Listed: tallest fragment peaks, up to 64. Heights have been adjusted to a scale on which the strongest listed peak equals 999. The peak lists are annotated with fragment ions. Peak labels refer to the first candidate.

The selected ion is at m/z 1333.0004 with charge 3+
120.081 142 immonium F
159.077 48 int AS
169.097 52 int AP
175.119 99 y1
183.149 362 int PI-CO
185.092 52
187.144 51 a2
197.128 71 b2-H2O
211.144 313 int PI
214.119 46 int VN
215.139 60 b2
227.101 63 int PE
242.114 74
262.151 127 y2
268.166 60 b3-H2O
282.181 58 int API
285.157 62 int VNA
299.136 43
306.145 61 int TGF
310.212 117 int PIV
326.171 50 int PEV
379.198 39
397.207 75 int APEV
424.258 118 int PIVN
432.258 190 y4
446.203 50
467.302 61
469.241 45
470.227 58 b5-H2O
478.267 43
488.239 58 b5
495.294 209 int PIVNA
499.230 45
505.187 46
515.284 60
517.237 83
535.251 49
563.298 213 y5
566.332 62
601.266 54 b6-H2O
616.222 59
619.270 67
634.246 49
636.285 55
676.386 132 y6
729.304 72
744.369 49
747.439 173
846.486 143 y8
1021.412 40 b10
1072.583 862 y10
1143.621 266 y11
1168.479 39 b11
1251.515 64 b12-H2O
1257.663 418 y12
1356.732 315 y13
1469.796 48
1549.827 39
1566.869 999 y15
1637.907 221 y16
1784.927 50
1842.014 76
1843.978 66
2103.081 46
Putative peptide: LTASDMQGGC[+57.0215]FTISSLGGIGTTGFAPIVNAPEVAIMGLSR
Certainty: probable, 90%
Also possible: none
Mods: carbamidomethylation on C10 | Elemental formula: C173H282N46O56S3 | Calculated mass: 3995.9795 Da | Share of listed intensity explained: 80% | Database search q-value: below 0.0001 | Protein's organism: Proteus mirabilis | Precursor neutral mass: 3995.979 Da

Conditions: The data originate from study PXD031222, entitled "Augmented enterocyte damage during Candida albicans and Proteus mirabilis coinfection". Species in the dataset: Candida albicans and Proteus mirabilis HI4320. Sample conditions: strain: HI4320; medium: KBM cell culture medium; treatment: none (unconditioned medium); time: 5 h. Proteolysis: trypsin. Data were collected on Q Exactive HF.